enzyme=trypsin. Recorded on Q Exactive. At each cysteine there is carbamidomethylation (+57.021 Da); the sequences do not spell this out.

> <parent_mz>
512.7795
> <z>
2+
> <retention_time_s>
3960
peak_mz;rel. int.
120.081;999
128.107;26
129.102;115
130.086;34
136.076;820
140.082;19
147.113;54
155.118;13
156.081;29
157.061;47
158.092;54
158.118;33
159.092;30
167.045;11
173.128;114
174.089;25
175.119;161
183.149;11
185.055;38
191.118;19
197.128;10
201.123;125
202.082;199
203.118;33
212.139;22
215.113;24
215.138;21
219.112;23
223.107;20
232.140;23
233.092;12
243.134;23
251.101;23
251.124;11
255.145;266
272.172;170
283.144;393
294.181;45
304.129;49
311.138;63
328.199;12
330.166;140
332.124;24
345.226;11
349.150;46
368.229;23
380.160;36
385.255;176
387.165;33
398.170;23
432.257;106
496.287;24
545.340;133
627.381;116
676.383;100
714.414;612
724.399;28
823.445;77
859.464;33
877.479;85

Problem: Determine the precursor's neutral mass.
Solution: 1023.544 Da, found by subtracting 1.00728 from the m/z and multiplying the difference by 2.

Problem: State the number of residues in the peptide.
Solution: A total of 8 residues.

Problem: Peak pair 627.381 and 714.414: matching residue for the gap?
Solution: Subtraction gives 87.033, which matches the residue mass of serine (S) (87.032).

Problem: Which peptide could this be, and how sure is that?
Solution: FYSLEIPR
ID confidence: 90%

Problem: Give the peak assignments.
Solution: immonium F (120.081); immonium Y (136.076); y1-NH3 (158.092); int SL-CO (173.128); y1 (175.119); int SL (201.123); int LE-CO (215.138); int YS-CO (223.107); int YS-H2O (233.092); int LE (243.134); int YS (251.101); y2-NH3 (255.145); y2 (272.172); a2 (283.144); b2 (311.138); int SLE (330.166); y3-NH3 (368.229); b3-H2O (380.160); y3 (385.255); b3 (398.170); y4-H2O (496.287); y5 (627.381); y6 (714.414); y7-H2O (859.464); y7 (877.479)
Probably co-isolated: SNFMLSLGR (2+, m/z 512.77): b2 (202.082); y2 (232.140); y3 (345.226); b3 (349.150); y4 (432.257); y5 (545.340); y6 (676.383); y7 (823.445)